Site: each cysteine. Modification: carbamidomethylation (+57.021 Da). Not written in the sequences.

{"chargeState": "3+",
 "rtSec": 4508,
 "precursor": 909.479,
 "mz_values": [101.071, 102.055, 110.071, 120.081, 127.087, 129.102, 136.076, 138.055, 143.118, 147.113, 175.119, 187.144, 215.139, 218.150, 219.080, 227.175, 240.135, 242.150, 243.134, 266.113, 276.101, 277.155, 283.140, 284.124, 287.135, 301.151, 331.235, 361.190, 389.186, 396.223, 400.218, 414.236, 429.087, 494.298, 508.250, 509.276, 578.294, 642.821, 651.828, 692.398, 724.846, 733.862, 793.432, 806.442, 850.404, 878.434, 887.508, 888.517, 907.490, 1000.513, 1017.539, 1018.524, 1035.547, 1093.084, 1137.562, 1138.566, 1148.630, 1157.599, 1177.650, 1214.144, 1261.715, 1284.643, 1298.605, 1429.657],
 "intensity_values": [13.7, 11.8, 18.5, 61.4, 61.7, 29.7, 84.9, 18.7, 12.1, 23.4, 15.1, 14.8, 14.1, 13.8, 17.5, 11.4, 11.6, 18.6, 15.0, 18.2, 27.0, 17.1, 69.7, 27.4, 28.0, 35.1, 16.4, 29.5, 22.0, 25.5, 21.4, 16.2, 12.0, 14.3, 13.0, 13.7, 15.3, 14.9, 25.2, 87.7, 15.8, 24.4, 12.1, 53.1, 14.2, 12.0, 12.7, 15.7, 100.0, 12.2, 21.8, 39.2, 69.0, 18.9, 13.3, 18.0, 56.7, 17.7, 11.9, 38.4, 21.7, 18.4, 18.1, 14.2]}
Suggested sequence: (+43.01)-EKLEAYQHLFYLLQTNPTYLAK (confidence 98%)
Mods: carbamylation on the N-terminus
Chemical formula: C128H192N30O36
Share of listed intensity explained: 67%
Bonds covered: 14 of 21
Protein's organism: Homo sapiens
Marked peaks: y8 = 907.490, y6 = 692.398, Y immonium = 136.076, b2-H2O = 283.140, y9 = 1035.547, F immonium = 120.081, y10 = 1148.630, y7 = 806.442, y9-NH3 = 1018.524, b2 = 301.151, y1-H2O = 129.102, b2-NH3 = 284.124, b3-H2O = 396.223, b10++ = 651.828, y1 = 147.113, y9-H2O = 1017.539, y11 = 1261.715, int. LQ = 242.150, H immonium = 110.071, b10-H2O = 1284.643, b9-H2O iso1 = 1138.566, int. YL = 277.155, y3 = 331.235, b3 = 414.236, b11-NH3++ = 724.846, b9++ = 578.294, int. LE = 243.134, b10-H2O++ = 642.821, y4 = 494.298, int. LE-CO = 215.139, y2 = 218.150, y9-H2O++ = 509.276, Q immonium = 101.071, b9-H2O = 1137.562, E immonium = 102.055, int. LL = 227.175

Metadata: The biological source of the sample is Homo sapiens. Sample conditions: clinical group: histologically normal; time: adult; material: CD4+ T cells; extract: SDS-PAGE gel protein fractionation; method: gel fractionation, LTQ Orbitrap Velos; fraction: 04. The digesting enzyme was trypsin. The method of fragmentation was HCD.